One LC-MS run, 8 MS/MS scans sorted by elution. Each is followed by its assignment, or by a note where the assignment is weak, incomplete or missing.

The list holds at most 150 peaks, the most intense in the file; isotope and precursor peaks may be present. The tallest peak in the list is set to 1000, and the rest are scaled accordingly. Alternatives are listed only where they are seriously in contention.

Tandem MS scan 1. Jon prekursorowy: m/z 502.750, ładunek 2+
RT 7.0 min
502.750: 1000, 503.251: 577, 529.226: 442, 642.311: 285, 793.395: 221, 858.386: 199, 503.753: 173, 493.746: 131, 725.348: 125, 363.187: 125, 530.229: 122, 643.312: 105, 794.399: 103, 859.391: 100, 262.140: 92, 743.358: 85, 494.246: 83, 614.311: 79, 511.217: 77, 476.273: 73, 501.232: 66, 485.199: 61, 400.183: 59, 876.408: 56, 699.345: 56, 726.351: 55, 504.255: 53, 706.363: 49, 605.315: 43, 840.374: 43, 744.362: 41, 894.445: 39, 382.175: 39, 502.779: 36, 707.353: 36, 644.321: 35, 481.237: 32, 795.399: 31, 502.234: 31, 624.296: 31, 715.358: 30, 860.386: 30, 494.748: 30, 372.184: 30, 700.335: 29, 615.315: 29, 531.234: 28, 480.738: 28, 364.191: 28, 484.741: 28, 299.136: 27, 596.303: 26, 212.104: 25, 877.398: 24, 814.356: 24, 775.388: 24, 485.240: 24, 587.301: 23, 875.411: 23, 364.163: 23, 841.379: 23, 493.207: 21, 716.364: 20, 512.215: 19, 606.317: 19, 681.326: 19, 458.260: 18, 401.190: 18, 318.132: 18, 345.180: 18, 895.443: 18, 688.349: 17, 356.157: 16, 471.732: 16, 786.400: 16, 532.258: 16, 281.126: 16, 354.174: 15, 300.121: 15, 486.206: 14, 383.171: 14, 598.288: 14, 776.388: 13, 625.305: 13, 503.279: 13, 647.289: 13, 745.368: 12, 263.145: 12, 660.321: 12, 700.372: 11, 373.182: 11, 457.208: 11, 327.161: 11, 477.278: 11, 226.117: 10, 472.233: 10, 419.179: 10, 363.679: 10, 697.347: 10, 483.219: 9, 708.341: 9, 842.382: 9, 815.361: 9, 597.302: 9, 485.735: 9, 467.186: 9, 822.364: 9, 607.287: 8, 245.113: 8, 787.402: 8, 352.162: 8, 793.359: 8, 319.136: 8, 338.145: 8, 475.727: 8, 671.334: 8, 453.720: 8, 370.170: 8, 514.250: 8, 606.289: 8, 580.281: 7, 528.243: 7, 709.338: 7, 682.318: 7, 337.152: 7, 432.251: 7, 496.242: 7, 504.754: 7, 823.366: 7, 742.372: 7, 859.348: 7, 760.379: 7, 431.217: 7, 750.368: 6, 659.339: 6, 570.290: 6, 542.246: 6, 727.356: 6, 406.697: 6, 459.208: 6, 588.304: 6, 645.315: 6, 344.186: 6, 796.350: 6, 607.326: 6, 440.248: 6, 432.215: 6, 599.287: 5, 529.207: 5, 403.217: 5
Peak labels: 262.140 is y2; 363.187 is y3; 476.273 is y4; 605.315 is y5; 706.363 is y6; 793.395 is y7; 212.104 is b2; 299.136 is b3; 400.183 is b4; 529.226 is b5; 642.311 is b6; 743.358 is b7; 858.386 is b8; 245.113 is y2-NH3; 345.180 is y3-H2O; 458.260 is y4-H2O; 587.301 is y5-H2O; 688.349 is y6-H2O; 775.388 is y7-H2O; 281.126 is b3-H2O; 382.175 is b4-H2O; 511.217 is b5-H2O; 624.296 is b6-H2O; 725.348 is b7-H2O; 840.374 is b8-H2O; 501.232 is a5; 614.311 is a6; 715.358 is a7; 493.746 is precursor-H2O²⁺; 502.750 is precursor²⁺; 300.121 is internal STE-H2O; 318.132 is internal STE; 431.217 is internal STEL; 459.208 is internal ELTD; 263.145 is y2 iso1; 319.136 is internal STE iso1; 364.191 is y3 iso1; 401.190 is b4 iso1; 477.278 is y4 iso1; 494.246 is precursor-H2O²⁺ iso1; 494.748 is precursor-H2O²⁺ iso2; 502.234 is a5 iso1; 503.251 is precursor²⁺ iso1; 503.753 is precursor²⁺ iso2; 504.255 is precursor²⁺ iso3; 512.215 is b5-H2O iso1; 530.229 is b5 iso1; 531.234 is b5 iso2; 588.304 is y5-H2O iso1; 606.317 is y5 iso1; 607.326 is y5 iso2; 615.315 is a6 iso1; 625.305 is b6-H2O iso1; 643.312 is b6 iso1; 644.321 is b6 iso2; 716.364 is a7 iso1; 726.351 is b7-H2O iso1; 727.356 is b7-H2O iso2; 744.362 is b7 iso1; 745.368 is b7 iso2; 776.388 is y7-H2O iso1; 794.399 is y7 iso1; 795.399 is y7 iso2; 841.379 is b8-H2O iso1; 842.382 is b8-H2O iso2; 859.391 is b8 iso1
Peptide matches: {"QT[Dehydrated]STELTDK": 0.65}

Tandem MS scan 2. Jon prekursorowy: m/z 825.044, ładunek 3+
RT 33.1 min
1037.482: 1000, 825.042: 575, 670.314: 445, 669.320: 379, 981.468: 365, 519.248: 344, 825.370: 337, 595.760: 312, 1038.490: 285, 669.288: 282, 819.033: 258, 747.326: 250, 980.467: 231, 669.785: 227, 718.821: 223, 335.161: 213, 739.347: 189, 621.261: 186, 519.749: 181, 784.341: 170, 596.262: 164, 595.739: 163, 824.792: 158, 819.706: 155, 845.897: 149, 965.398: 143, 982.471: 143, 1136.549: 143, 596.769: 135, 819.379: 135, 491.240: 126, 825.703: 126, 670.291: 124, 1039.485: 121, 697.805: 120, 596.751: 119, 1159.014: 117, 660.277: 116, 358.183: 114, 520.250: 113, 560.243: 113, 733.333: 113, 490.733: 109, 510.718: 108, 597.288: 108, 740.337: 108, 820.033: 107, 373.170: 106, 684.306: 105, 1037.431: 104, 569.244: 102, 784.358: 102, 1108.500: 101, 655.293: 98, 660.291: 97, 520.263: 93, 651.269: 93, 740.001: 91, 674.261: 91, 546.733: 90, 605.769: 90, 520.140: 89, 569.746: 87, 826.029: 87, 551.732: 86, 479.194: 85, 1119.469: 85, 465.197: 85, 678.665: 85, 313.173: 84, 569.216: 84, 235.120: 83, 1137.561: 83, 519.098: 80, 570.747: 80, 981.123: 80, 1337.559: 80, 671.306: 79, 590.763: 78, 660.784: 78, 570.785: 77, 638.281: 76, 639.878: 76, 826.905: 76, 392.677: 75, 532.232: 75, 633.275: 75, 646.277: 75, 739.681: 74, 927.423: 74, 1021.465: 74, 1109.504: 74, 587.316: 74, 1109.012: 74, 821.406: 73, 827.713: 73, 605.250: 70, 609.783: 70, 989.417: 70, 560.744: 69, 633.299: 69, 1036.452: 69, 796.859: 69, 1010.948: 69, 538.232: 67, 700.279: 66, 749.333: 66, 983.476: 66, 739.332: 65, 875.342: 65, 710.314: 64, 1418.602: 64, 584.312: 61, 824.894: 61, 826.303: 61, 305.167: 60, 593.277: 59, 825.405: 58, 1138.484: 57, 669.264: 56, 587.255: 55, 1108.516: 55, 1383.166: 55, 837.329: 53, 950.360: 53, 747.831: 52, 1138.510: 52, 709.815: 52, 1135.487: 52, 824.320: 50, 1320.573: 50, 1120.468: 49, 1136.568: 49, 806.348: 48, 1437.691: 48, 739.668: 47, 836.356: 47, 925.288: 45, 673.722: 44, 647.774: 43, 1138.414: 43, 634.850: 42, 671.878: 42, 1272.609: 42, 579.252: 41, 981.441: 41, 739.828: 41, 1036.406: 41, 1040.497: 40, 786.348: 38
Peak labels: -
Peptide matches: unknown

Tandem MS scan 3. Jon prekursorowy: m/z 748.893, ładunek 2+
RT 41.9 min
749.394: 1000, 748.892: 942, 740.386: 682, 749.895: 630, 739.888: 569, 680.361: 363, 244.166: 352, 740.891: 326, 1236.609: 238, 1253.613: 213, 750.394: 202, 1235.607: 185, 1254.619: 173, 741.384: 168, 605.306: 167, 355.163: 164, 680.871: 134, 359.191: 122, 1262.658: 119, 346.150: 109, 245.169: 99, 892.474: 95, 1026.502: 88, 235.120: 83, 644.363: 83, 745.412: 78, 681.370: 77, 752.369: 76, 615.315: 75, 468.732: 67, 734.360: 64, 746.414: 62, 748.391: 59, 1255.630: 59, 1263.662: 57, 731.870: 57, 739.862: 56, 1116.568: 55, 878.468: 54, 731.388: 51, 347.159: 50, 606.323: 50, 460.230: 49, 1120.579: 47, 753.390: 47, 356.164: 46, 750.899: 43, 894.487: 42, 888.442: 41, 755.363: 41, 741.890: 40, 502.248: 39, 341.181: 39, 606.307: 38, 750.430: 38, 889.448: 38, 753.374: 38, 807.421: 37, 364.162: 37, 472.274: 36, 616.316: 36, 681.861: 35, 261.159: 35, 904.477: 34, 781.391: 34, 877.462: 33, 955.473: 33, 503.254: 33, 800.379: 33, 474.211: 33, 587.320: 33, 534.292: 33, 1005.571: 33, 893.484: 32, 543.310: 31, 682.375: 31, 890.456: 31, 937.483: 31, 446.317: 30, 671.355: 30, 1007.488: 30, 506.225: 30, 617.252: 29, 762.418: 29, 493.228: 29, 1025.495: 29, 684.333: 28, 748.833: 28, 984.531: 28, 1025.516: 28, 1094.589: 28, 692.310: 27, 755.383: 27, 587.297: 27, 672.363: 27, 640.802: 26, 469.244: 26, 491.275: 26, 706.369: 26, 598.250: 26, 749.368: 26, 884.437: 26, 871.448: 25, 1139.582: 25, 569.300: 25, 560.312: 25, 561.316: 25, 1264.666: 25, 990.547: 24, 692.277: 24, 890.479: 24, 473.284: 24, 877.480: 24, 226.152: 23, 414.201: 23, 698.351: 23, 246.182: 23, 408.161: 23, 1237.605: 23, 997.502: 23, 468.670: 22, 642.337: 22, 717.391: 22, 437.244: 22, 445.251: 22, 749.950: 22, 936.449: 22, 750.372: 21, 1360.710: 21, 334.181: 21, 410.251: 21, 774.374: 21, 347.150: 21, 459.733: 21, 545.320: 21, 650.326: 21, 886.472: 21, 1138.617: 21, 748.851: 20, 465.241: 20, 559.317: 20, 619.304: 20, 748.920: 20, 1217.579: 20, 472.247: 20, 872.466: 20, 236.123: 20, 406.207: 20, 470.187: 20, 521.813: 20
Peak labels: -
Peptide matches: unidentified

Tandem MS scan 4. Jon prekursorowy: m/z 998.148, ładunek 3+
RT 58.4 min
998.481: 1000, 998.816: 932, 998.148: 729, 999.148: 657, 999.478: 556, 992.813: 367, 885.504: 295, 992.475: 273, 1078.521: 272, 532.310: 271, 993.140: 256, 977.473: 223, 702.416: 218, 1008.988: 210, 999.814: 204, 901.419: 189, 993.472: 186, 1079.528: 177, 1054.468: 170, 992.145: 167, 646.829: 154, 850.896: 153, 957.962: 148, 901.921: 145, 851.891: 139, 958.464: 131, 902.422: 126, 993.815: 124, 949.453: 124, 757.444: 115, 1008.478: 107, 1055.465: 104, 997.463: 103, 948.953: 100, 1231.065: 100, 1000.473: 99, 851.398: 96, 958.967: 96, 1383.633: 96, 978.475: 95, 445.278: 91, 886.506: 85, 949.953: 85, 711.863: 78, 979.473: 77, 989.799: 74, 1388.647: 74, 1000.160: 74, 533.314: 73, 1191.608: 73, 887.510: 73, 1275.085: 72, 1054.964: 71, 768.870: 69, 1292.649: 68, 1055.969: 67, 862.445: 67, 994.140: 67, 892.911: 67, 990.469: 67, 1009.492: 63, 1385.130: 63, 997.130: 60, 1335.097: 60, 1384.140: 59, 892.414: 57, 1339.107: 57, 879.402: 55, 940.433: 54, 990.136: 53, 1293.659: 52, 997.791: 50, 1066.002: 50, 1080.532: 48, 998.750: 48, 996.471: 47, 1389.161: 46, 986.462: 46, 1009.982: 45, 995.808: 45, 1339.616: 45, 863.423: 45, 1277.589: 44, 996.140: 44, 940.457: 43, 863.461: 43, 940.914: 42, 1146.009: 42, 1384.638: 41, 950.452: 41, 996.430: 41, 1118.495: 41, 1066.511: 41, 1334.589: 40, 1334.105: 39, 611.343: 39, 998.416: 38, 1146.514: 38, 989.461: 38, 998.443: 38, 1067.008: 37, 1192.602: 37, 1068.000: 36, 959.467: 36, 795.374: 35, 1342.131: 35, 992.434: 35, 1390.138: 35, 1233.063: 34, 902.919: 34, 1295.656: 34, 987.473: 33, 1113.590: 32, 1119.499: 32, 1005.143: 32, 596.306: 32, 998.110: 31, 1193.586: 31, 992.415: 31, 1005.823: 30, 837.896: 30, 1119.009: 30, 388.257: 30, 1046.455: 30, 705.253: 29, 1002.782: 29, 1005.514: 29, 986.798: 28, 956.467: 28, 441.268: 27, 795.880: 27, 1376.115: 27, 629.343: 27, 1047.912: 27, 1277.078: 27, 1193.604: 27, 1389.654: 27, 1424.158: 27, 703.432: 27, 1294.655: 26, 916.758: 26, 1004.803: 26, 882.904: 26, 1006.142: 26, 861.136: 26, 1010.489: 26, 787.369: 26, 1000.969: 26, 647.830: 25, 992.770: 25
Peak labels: -
Peptide matches: no peptide assigned

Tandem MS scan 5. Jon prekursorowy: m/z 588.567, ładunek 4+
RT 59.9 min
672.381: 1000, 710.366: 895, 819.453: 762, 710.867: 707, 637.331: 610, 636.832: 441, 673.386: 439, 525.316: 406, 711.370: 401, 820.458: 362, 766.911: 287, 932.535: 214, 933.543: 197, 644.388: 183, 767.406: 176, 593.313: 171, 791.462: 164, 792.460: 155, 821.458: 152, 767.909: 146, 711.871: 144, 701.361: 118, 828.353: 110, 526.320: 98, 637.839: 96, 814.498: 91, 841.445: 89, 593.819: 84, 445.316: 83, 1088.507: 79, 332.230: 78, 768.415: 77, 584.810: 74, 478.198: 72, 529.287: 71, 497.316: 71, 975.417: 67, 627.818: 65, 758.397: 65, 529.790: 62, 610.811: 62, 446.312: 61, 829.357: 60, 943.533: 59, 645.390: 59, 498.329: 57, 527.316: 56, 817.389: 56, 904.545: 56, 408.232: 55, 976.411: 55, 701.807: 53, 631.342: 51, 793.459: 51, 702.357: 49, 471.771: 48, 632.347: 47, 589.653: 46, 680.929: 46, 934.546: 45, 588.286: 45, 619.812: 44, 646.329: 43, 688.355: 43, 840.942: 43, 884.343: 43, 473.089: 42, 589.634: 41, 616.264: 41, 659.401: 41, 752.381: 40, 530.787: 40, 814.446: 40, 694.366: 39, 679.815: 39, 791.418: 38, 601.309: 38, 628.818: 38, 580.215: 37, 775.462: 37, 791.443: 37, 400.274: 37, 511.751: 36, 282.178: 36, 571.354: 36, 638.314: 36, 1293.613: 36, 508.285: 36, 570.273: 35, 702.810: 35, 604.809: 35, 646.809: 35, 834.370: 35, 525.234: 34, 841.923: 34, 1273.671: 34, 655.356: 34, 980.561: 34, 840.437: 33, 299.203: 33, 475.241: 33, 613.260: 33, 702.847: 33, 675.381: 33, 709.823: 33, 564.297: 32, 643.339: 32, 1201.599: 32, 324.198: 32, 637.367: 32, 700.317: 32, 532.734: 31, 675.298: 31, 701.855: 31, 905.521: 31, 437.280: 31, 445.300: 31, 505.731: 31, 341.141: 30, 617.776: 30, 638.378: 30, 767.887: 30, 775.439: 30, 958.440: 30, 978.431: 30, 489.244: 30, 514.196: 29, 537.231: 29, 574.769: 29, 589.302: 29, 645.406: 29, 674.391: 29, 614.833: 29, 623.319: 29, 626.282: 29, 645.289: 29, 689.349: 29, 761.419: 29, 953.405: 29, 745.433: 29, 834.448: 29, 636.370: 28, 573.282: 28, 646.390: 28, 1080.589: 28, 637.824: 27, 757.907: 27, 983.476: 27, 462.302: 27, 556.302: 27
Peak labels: 332.230 is y2; 445.316 is y3; 471.771 is y7²⁺; 529.287 is y8²⁺; 593.313 is y9²⁺; 636.832 is y10²⁺; 710.366 is y11²⁺; 766.911 is y12²⁺; 840.437 is y13²⁺; 525.316 is b5; 672.381 is b6; 819.453 is b7; 932.535 is b8; 584.810 is y9-NH3²⁺; 627.818 is y10-H2O²⁺; 701.361 is y11-H2O²⁺; 757.907 is y12-H2O²⁺; 758.397 is y12-NH3²⁺; 508.285 is b5-NH3; 655.356 is b6-NH3; 497.316 is a5; 644.388 is a6; 791.462 is a7; 904.545 is a8; 408.232 is internal FFL; 478.198 is internal FSQD; 526.320 is b5 iso1; 529.790 is y8²⁺ iso1; 593.819 is y9²⁺ iso1; 637.331 is y10²⁺ iso1; 645.390 is a6 iso1; 646.390 is a6 iso2; 673.386 is b6 iso1; 674.391 is b6 iso2; 710.867 is y11²⁺ iso1; 711.370 is y11²⁺ iso2; 711.871 is y11²⁺ iso3; 767.406 is y12²⁺ iso1; 767.909 is y12²⁺ iso2; 768.415 is y12²⁺ iso3; 792.460 is a7 iso1; 793.459 is a7 iso2; 820.458 is b7 iso1; 821.458 is b7 iso2; 840.942 is y13²⁺ iso1; 933.543 is b8 iso1; 934.546 is b8 iso2
Peptide matches: {"RPLSAFFLFSQDERPDIK[Carbamidomethyl]K": 0.70, "RPLSAFFLFSQDERPDIKK[Carbamidomethyl]": 0.05}
The fragments leave the site open.

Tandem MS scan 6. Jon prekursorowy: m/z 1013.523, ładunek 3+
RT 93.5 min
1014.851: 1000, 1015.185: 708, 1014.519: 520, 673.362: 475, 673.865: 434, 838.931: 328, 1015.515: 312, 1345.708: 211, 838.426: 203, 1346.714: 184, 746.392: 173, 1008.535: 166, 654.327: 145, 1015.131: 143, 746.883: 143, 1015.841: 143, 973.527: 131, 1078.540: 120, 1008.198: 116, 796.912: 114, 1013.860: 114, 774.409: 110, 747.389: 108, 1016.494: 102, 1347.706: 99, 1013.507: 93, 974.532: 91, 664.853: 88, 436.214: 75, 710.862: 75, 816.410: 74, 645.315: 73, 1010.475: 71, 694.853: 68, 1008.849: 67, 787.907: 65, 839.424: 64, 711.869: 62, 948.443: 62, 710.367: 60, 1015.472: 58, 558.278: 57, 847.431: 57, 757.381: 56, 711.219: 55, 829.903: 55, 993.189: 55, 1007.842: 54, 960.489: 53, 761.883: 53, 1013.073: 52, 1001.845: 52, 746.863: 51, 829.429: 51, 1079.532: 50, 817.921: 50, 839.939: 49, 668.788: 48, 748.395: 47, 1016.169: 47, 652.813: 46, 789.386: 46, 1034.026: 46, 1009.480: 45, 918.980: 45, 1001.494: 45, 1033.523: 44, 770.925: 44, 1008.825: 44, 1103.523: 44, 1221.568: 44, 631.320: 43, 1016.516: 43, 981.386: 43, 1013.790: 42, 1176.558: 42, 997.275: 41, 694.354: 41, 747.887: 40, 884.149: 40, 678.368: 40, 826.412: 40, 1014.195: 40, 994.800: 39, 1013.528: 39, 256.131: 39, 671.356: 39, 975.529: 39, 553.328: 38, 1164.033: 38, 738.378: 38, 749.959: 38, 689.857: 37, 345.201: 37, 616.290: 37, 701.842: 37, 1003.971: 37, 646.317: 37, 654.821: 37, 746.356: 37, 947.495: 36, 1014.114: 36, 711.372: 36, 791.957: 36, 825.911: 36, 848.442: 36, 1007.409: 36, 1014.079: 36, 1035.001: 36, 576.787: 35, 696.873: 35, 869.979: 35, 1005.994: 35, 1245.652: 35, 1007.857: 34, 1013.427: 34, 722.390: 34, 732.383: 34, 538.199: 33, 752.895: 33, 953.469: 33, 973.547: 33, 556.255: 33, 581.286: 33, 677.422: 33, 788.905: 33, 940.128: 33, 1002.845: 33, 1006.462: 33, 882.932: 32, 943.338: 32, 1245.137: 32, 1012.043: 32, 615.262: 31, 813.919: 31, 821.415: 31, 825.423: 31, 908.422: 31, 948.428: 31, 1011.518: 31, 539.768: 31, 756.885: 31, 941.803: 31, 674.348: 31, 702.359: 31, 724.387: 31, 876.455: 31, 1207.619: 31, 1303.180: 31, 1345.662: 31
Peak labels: 436.214 is y4; 973.527 is y9; 1345.708 is y12; 673.362 is y12²⁺; 774.409 is y14²⁺; 678.368 is b7; 1078.540 is b10; 539.768 is b10²⁺; 654.327 is b12²⁺; 710.862 is b13²⁺; 746.392 is b14²⁺; 796.912 is b15²⁺; 847.431 is b16²⁺; 1033.523 is b19²⁺; 664.853 is y12-NH3²⁺; 581.286 is b11-H2O²⁺; 645.315 is b12-H2O²⁺; 702.359 is b13-NH3²⁺; 787.907 is b15-H2O²⁺; 838.426 is b16-H2O²⁺; 838.931 is b16-NH3²⁺; 1007.842 is precursor-NH3³⁺; 1013.528 is precursor³⁺; 673.865 is y12²⁺ iso1; 974.532 is y9 iso1; 975.529 is y9 iso2; 1013.860 is precursor³⁺ iso1; 1014.195 is precursor³⁺ iso2; 1034.026 is b19²⁺ iso1; 1346.714 is y12 iso1; 1347.706 is y12 iso2
Peptide matches: {"GVLVGHN[Deamidated]DWVTQIATTPQFPDIVLSSSR": 0.60}

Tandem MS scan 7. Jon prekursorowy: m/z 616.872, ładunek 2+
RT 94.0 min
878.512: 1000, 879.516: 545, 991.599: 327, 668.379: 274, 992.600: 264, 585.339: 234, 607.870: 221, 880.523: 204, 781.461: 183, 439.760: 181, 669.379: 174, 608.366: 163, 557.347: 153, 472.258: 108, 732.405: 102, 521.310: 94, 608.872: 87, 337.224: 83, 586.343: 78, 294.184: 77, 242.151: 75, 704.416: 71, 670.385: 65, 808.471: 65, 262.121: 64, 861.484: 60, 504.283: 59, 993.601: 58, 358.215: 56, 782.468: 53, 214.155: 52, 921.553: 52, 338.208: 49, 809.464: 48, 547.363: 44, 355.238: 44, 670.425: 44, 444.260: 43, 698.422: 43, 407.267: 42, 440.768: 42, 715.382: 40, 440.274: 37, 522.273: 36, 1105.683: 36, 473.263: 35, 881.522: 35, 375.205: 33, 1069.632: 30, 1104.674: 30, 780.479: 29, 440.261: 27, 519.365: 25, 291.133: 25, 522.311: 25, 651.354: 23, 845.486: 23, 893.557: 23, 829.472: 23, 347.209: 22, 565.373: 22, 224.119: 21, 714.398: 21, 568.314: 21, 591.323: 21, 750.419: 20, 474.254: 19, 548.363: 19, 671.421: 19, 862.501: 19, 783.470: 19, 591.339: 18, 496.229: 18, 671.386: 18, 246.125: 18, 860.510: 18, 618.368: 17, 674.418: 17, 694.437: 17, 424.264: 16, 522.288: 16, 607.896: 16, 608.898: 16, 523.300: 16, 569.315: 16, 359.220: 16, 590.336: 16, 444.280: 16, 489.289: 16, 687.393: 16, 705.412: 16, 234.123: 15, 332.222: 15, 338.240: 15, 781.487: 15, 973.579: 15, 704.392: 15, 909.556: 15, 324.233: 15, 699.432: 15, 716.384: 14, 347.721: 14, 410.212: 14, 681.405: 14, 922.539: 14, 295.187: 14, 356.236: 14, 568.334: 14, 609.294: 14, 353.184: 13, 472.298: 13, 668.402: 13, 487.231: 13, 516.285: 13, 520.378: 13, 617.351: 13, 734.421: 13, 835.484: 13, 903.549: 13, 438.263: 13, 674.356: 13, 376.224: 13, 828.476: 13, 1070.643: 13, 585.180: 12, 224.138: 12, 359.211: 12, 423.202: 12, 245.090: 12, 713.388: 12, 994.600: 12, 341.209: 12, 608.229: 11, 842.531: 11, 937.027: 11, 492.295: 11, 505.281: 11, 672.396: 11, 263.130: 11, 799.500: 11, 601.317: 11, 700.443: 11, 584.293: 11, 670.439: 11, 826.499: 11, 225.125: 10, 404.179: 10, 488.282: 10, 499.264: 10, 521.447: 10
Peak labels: 294.184 is y2; 407.267 is y3; 521.310 is y4; 668.379 is y5; 781.461 is y6; 878.512 is y7; 439.760 is y7²⁺; 991.599 is y8; 1104.674 is y9; 242.151 is b2; 355.238 is b3; 565.373 is b5; 826.499 is b7; 504.283 is y4-NH3; 651.354 is y5-NH3; 861.484 is y7-NH3; 224.138 is b2-H2O; 225.125 is b2-NH3; 337.224 is b3-H2O; 338.208 is b3-NH3; 547.363 is b5-H2O; 694.437 is b6-H2O; 808.471 is b7-H2O; 809.464 is b7-NH3; 921.553 is b8-H2O; 922.539 is b8-NH3; 214.155 is a2; 607.870 is precursor-H2O²⁺; 234.123 is internal FN-CO; 262.121 is internal FN; 358.215 is internal PIF; 375.205 is internal IFN; 472.258 is internal PIFN; 522.273 is internal FNLF; 585.339 is internal PIFNL; 295.187 is y2 iso1; 359.220 is internal PIF iso1; 440.261 is y7²⁺ iso1; 473.263 is internal PIFN iso1; 505.281 is y4-NH3 iso1; 548.363 is b5-H2O iso1; 586.343 is internal PIFNL iso1; 608.366 is precursor-H2O²⁺ iso1; 608.872 is precursor-H2O²⁺ iso2; 669.379 is y5 iso1; 670.385 is y5 iso2; 671.386 is y5 iso3; 782.468 is y6 iso1; 783.470 is y6 iso2; 879.516 is y7 iso1; 880.523 is y7 iso2; 881.522 is y7 iso3; 992.600 is y8 iso1; 993.601 is y8 iso2; 994.600 is y8 iso3; 1105.683 is y9 iso1
Peptide matches: {"QILPIFNLFK": 0.99}
Modifications: none

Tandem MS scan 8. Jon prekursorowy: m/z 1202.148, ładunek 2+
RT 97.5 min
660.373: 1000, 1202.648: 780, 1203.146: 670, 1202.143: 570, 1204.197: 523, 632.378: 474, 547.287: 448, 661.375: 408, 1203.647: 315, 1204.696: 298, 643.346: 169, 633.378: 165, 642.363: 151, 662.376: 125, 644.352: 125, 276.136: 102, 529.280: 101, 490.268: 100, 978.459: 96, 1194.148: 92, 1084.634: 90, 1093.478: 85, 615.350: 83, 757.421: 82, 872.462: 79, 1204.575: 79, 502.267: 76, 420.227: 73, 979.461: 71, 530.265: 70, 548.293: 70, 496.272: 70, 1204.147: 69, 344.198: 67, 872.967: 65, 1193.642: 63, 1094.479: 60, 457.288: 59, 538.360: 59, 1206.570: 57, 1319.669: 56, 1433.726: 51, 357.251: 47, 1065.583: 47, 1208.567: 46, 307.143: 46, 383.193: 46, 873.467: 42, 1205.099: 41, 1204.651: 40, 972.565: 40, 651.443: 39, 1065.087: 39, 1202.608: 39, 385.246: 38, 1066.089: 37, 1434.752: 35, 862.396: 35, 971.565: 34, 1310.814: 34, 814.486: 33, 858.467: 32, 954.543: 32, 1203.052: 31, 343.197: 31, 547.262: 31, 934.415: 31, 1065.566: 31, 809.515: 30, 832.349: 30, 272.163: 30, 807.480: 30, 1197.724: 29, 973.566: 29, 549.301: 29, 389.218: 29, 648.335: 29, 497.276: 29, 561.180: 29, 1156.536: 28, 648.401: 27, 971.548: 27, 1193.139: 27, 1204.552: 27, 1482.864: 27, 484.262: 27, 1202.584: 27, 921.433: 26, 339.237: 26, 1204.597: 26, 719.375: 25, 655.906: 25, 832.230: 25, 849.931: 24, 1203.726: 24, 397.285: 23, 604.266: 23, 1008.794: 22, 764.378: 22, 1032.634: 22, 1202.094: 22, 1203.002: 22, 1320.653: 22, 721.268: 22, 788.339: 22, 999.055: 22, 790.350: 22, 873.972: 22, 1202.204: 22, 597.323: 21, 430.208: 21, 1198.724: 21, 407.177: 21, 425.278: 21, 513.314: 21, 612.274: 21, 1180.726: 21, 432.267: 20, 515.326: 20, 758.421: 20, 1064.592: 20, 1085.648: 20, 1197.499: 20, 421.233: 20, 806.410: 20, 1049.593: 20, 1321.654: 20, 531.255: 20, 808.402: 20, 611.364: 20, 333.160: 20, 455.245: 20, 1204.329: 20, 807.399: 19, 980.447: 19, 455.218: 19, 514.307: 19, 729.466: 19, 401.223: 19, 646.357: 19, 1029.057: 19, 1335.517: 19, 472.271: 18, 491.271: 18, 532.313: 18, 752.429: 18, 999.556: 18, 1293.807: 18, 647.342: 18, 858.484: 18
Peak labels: -
Peptide matches: no peptide assigned

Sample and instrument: Taxonomy: Adineta vaga. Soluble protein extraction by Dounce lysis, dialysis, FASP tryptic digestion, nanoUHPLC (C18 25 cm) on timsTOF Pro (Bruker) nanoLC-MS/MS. Sample details: material: whole animal soluble protein extract. Protease for the digest: trypsin. Acquired on timsTOF Pro.